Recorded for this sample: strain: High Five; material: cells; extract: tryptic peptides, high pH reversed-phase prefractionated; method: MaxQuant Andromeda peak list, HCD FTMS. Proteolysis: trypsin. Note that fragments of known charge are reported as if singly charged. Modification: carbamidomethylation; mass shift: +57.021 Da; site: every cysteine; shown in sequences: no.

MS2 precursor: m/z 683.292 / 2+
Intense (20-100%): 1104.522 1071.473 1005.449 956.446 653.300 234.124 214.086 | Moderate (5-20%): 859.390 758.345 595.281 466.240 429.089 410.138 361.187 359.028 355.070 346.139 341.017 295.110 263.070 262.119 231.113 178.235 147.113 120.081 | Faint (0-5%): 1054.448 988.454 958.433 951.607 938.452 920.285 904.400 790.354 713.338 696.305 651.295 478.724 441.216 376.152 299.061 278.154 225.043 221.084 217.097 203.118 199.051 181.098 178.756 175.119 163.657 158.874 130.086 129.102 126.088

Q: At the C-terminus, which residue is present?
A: The residue is arginine (R).

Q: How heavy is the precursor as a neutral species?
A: The neutral mass is 1364.569 Da, from (m/z − 1.00728) × 2.

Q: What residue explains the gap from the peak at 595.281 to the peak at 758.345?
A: Taking the difference yields 163.064, in agreement with tyrosine (Y), residue mass 163.063.

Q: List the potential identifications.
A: FM[+15.9949]DPTYEYQR - 99%

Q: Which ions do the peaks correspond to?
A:
* 175.119 = y1
* 466.240 = y3
* 595.281 = y4
* 758.345 = y5
* 859.390 = y6
* 956.446 = y7
* 478.724 = y7++
* 1071.473 = y8
* 295.110 = b2
* 410.138 = b3
* 1054.448 = y8-NH3
* 231.113 = b2-CH4SO
* 346.139 = b3-CH4SO
* 651.295 = prec-CH4SO++
* 263.070 = int. M[+15.9949]D
* 120.081 = immonium F